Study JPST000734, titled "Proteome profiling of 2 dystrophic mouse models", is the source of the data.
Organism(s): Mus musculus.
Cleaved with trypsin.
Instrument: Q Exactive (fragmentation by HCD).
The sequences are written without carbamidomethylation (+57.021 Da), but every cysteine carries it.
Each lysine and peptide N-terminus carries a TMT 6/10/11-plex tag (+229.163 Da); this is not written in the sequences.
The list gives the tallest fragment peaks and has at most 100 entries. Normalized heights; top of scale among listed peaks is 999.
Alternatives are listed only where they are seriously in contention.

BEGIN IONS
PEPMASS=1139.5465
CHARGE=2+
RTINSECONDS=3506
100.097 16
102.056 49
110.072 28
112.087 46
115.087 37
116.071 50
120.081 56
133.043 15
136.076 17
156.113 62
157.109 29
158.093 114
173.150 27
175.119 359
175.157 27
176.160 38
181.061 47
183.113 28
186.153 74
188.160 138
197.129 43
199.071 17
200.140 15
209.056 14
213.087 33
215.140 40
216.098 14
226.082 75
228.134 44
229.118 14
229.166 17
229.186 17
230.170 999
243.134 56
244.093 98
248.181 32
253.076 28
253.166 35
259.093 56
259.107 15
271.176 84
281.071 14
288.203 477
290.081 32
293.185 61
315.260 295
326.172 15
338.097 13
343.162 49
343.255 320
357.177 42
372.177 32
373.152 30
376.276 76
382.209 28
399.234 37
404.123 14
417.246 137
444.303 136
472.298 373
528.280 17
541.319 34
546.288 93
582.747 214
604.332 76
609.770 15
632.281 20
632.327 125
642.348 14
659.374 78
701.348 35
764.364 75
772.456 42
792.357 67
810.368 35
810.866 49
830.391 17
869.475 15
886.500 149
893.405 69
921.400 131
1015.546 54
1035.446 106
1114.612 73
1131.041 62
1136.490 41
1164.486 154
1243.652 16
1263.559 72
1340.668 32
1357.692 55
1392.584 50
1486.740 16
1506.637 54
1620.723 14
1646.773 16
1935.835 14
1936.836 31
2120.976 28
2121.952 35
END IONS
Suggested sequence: LECCENEVENIIEEIR
Posterior probability: 0.99
Also possible: none in contention
Modifications: only the fixed ones
Chemical formula: C91[13C]4H157N24[15N]O35S2
Monoisotopic mass: 2277.0820 Da
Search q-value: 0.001
From protein: NEDD8 ultimate buster 1 (Nub1, P54729)
Residues: 49-64
Taxon: Mus musculus
Precursor neutral mass: 2277.078 Da
Residues the ladder does not order: none
Fragment matches:
102.056 imm. E
112.087 imm. R-NH3
133.043 imm. C(cam)
157.109 y1-H2O
158.093 y1-NH3
175.119 y1
200.140 internal NI-CO
215.140 internal IE-CO
216.098 internal EN-CO
226.082 internal EN-H2O
228.134 internal NI
229.118 internal EV
230.170 intact tag
243.134 internal IE
244.093 internal EN
259.093 internal EE
271.176 y2-NH3
288.203 y2
290.081 internal EC
315.260 a1
343.162 internal NEV
343.255 b1
357.177 internal ENI
372.177 internal IEE
399.234 y3-H2O
404.123 internal CEN
417.246 y3
444.303 a2
472.298 b2
528.280 y4-H2O
546.288 y4
604.332 a3
632.327 b3
642.348 y5-NH3
659.374 y5
764.364 a4
772.456 y6
792.357 b4
869.475 y7-NH3
886.500 y7
893.405 a5
921.400 b5
1015.546 y8
1035.446 b6
1114.612 y9
1131.041 parent-NH3^2
1136.490 a7
1164.486 b7
1243.652 y10
1263.559 b8
1340.668 y11-NH3
1357.692 y11
1392.584 b9
1486.740 y12
1506.637 b10
1646.773 y13
1935.835 y15
1936.836 y15 iso1